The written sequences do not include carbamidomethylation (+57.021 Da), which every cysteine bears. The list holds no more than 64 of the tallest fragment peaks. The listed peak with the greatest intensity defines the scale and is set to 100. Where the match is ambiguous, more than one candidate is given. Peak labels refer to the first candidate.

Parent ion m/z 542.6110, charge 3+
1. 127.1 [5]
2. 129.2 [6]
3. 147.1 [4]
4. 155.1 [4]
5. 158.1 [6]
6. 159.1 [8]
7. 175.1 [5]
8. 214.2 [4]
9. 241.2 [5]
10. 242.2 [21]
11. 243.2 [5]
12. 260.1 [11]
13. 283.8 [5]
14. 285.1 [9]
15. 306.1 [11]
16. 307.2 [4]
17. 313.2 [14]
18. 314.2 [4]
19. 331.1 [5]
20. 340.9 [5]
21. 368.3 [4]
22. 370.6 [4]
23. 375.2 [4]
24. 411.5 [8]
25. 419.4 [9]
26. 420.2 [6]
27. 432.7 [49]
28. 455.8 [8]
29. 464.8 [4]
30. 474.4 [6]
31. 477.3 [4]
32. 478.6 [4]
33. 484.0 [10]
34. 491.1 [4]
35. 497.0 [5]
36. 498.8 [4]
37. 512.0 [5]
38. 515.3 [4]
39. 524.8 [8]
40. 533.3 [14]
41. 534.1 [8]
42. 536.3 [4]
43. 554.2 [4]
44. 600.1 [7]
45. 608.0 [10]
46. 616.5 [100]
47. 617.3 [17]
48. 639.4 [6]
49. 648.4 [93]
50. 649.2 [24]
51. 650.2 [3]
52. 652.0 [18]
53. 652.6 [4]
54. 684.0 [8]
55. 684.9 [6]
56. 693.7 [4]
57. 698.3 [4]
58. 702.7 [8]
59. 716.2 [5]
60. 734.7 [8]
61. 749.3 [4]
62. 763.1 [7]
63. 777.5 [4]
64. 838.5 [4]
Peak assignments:
175.1  y1
419.4  y3
648.4  y13^2+
432.7  y13^3+
684.0  y14^2+
763.1  y16^2+
159.1  b2
260.1  b3
331.1  b4
242.2  b3-18
313.2  b4-18
Match: TGTAPGNRPGVAAGPM[Oxidation]R (good)
Chemical formula: C66H112N24O22S
Calculated monoisotopic mass: 1624.8104 Da
Matched intensity: 34%
Backbone bonds with an ion: 6 of 16
Observed mass: 1624.811 Da
Order not fixed by the main ion series: P5-G14, P15-M16

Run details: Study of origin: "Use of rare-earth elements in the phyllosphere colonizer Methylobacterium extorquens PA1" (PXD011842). This sample is of Methylorubrum extorquens PA1 origin. Digestion enzyme: trypsin. For these measurements the instrument was Orbitrap Fusion and fragmentation was done by HCD. Low-resolution MS/MS; allow 0.5 m/z on fragment masses.